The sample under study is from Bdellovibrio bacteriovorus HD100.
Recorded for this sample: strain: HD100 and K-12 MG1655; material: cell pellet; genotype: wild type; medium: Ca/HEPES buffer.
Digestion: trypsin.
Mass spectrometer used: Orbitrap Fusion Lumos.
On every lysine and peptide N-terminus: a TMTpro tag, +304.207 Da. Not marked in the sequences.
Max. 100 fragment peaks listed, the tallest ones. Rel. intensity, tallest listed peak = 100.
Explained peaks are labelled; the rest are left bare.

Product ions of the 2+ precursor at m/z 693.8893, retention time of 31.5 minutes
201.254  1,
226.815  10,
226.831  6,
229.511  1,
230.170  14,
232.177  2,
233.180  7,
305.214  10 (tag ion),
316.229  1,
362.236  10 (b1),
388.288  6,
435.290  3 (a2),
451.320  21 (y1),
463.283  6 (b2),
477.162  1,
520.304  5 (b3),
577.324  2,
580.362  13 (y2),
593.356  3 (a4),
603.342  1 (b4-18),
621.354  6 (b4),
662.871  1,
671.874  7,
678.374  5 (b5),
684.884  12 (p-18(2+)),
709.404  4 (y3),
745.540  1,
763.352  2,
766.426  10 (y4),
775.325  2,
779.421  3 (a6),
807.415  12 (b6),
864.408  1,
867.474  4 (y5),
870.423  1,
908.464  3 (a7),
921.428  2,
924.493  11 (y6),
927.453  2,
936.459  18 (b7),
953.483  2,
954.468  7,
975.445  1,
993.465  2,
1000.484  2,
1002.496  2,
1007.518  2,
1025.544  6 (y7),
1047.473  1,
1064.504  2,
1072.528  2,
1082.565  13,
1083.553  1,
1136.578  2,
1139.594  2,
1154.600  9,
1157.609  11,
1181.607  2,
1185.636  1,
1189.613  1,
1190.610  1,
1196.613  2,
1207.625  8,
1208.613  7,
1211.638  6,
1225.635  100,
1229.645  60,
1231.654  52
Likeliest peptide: GTGTGEEK (firm)
PTMs: only the fixed ones
Calculated monoisotopic mass: 1385.7648 Da
Precursor mass error: -0.5 ppm
Bonds covered: 7 of 7
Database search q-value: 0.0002
Protein match: Component of the Tol biopolymer transport system (Bd2053, Q6MLF8)
Location: 415-422
Species: Bdellovibrio bacteriovorus